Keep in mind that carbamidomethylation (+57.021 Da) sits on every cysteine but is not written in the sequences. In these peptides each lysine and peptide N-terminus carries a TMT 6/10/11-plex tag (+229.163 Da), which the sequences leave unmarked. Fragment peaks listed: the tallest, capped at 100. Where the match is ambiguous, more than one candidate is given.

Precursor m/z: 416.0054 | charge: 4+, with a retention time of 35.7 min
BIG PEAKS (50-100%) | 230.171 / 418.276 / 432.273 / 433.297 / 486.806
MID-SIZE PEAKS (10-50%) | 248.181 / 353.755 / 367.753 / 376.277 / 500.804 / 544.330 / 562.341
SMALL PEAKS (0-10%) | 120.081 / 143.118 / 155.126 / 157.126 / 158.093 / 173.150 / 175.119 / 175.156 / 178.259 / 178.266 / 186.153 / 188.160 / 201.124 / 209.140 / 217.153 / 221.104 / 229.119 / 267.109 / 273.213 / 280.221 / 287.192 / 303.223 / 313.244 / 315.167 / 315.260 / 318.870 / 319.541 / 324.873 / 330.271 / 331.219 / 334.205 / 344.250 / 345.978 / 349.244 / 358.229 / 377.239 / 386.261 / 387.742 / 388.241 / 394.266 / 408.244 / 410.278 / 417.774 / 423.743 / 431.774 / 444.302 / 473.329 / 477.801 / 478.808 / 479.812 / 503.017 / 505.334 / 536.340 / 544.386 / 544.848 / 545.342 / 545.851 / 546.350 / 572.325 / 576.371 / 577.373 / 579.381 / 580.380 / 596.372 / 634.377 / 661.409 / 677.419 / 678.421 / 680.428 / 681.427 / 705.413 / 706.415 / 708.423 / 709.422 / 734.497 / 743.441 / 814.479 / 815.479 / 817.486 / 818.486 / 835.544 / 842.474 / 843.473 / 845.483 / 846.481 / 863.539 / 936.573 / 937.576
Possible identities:
  FKEHVEGK	very high, 99%
Modified residues: only the fixed ones
Formula: C68[13C]12H128N15[15N]3O19
Precursor mass error: +0.5 ppm
Matched intensity: 50%
Fragment assignments: y1 = 376.277, y2 = 433.297, y2^2 = 217.153, y3 = 562.341, y4 = 661.409, b1 = 377.239, b2 = 734.497, b2^2 = 367.753, b3 = 863.539, b3^2 = 432.273, b4^2 = 500.804, b4^3 = 334.205, y3-H2O = 544.330, y7-NH3^2 = 634.377, a1 = 349.244, a3 = 835.544, internal VE-CO = 201.124, internal VE = 229.119, internal EH = 267.109, imm. F = 120.081, cleaved tag = 230.171

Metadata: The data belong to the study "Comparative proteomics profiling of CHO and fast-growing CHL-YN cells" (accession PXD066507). Organism of origin: Cricetulus griseus. Sample conditions: tmt channels: CHO-K1-IgG cells, CHL-YN-IgG cells, lung tissue (triplicates); fraction: 24. The protease here was trypsin. Spectra from Orbitrap Fusion Lumos, fragmentation method HCD.